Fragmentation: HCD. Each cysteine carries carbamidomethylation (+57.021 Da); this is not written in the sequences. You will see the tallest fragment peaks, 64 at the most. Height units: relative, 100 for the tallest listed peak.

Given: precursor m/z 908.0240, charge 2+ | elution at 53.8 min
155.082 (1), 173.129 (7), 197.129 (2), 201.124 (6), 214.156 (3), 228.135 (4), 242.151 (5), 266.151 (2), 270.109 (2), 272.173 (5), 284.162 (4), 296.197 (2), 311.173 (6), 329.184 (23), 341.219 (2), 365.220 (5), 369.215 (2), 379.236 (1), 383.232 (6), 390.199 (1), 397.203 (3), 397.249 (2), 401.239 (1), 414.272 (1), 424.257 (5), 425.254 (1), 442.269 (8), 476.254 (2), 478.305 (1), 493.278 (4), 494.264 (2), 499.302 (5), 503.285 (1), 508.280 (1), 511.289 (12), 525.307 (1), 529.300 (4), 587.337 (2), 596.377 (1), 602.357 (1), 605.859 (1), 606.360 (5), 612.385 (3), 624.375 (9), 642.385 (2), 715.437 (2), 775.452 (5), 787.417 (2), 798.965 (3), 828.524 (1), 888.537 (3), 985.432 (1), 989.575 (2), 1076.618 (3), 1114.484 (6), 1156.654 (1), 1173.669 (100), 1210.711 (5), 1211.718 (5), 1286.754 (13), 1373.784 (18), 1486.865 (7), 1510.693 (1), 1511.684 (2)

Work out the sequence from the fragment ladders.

Precursor at m/z 908.0240 and 2+, hence neutral mass 1814.033 Da.

y series read C-terminus first; origin at water plus a proton (19.018):
y2 272.173: +253.155 = a gap that fits P + R (order open)
y ion 499.302: +227.129 = a gap that fits A + R, or L/I + N, or Q + V (order open)
y ion 612.385: +113.083 = L/I
y ion 775.452: +163.067 = Y
y ion 888.537: +113.085 = L/I
y ion 989.575: +101.038 = T
y ion 1076.618: +87.043 = S
y ion 1173.669: +97.051 = P
y ion 1286.754: +113.085 = L/I
y ion 1486.865: +200.111 = a gap that fits L/I + S, or T + V (order open)
Difference between MH+ and the last y ion: 328.18 = a gap, not read here

b ladder, starting at 1.007 for a proton, read from the N-terminus:
b2 201.124: +200.117 = a gap that fits L/I + S, or T + V (order open)
b3 329.184: +128.060 = Q
b4 442.269: +113.085 = L/I
b5 529.300: +87.031 = S
b6 642.385: +113.085 = L/I
b ion 1373.784: +731.399 = a gap, not read here

From b 1373.784, y 499.302 and the neutral mass: 57.04 = G
From b 1373.784, y 272.173 and the neutral mass: 170.09 = a gap that fits A + V, or G + L/I (order open)

Combined: [200.117 Da]QLSLPSTLYLG[170.09 Da][253.155 Da]. These steps give only the mass of each gap. L = Leu or Ile.

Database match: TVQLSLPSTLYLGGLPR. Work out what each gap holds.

TV weighs 200.116, for the gap of 200.117.
GL weighs 170.106, for the gap of 170.09.
PR weighs 253.154, for the gap of 253.155.
Calculated mass 1814.030 Da; observed 1814.033 Da.

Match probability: 99%
Peak identities:
mz,ion
173.129,a2
201.124,b2
214.156,int QL-CO
228.135,int VQ
242.151,int QL
272.173,y2
311.173,b3-H2O
329.184,b3
341.219,int VQL
414.272,a4
424.257,b4-H2O
425.254,y4-NH3
442.269,b4
499.302,y5
511.289,b5-H2O
529.300,b5
587.337,y11++
612.385,y6
624.375,b6-H2O
642.385,b6
775.452,y7
798.965,y15-H2O++
888.537,y8
989.575,y9
1076.618,y10
1156.654,y11-NH3
1173.669,y11
1286.754,y12
1373.784,b13
1486.865,y14